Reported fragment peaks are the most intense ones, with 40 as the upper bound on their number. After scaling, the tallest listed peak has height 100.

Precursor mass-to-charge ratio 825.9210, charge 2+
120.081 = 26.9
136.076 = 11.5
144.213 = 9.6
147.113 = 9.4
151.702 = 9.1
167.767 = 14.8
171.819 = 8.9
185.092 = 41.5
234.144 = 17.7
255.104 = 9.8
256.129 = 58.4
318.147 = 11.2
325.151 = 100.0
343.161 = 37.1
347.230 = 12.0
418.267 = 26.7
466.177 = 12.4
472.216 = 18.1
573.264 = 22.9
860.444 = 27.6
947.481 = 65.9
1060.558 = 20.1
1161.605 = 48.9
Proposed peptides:
1) (+27.99)-GVASFTLSNADAAALSK | probable, 90%
Mods: formylation on the N-terminus | Monoisotopic mass: 1649.8261 Da | Error: +0.8 ppm | Matched intensity: 86% | Bond coverage: 11 of 16 | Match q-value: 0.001 | Residues the ladder does not order: G1-V2, N9-A13
Fragment annotation: 120.08 is Imm-F | 147.11 is y1 | 185.09 is b2 | 234.14 is y2 | 256.13 is b3 | 325.15 is b4-H2O | 343.16 is b4 | 347.23 is y3 | 418.27 is y4 | 472.22 is b5-H2O | 573.26 is b6-H2O | 860.44 is y9 | 947.48 is y10 | 1060.56 is y11 | 1161.61 is y12

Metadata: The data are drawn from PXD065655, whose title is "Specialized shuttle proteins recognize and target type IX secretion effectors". The sample analysed here came from Flavobacterium johnsoniae. Cleavage enzyme: trypsin. Which instrument? Q Exactive Plus. Note that fragments of known charge are reported as if singly charged.